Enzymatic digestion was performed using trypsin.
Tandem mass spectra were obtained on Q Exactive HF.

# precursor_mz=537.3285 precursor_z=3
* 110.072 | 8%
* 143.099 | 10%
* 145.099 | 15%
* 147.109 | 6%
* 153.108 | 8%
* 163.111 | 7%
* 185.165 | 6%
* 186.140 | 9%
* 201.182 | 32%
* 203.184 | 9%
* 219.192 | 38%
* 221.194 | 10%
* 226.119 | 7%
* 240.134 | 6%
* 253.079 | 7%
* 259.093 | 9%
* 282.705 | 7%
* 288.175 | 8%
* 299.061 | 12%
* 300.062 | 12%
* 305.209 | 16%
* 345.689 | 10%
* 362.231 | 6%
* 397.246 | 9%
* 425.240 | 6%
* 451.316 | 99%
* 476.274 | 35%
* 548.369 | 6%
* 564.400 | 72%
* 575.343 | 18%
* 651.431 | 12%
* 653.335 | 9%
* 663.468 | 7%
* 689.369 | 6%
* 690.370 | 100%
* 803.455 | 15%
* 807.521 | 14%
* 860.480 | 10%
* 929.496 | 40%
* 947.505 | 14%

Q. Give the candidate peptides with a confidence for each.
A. (itraq8)-GNVDIGSVIK(itraq8) - 0.99

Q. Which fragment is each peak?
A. 282.705 is y2++ | 305.209 is intact tag | 362.231 is b1 | 451.316 is y1 | 476.274 is b2 | 564.400 is y2 | 575.343 is b3 | 663.468 is y3 | 690.370 is b4 | 803.455 is b5 | 807.521 is y5 | 860.480 is b6 | 929.496 is b7-H2O | 947.505 is b7

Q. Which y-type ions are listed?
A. y1, y2, y3 and y5.

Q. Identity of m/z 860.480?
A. The annotation at m/z 860.480 is b6, which stands for the first 6 residues (GNVDIG), charge 1+.

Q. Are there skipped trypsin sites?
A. The peptide contains none.